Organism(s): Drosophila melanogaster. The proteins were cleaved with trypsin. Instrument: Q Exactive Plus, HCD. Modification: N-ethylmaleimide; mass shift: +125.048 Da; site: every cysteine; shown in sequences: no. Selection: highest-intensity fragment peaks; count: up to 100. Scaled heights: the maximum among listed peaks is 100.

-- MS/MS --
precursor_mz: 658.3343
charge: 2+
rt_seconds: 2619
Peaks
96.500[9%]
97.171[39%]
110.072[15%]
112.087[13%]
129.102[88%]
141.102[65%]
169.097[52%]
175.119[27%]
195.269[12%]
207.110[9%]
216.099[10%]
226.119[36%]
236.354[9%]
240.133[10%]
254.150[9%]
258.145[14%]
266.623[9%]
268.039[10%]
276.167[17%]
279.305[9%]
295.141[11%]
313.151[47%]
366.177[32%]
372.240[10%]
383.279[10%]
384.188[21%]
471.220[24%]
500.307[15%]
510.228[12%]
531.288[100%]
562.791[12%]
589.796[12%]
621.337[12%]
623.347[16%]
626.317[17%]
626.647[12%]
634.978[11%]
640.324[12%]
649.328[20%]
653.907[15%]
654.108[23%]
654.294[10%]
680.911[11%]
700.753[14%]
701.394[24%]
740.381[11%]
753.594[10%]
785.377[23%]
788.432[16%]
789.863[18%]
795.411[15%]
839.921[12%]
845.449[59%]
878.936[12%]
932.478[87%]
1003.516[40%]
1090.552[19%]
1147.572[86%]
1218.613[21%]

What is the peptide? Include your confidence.
PAGSASGSGIPASTR [99%]

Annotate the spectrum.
{"R-NH3 immonium": 112.087, "a2": 141.102, "b2": 169.097, "y1": 175.119, "internal-AGS": 216.099, "b3": 226.119, "internal-SGI-H2O": 240.133, "internal-SGI": 258.145, "y2": 276.167, "b4-H2O": 295.141, "b4": 313.151, "b5-H2O": 366.177, "b5": 384.188, "b6": 471.220, "b7-H2O": 510.228, "y5": 531.288, "parent-H2O^2+": 649.328, "y7": 701.394, "b10": 785.377, "y8": 788.432, "y9": 845.449, "y10": 932.478, "y11": 1003.516, "y12": 1090.552, "y13": 1147.572, "y14": 1218.613}

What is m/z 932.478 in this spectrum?
The peak at m/z 932.478 is y10: the last 10 residues (SGSGIPASTR), charge 1+.

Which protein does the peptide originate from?
non-specific serine/threonine protein kinase (sti, M9PI41), residues 30 to 44.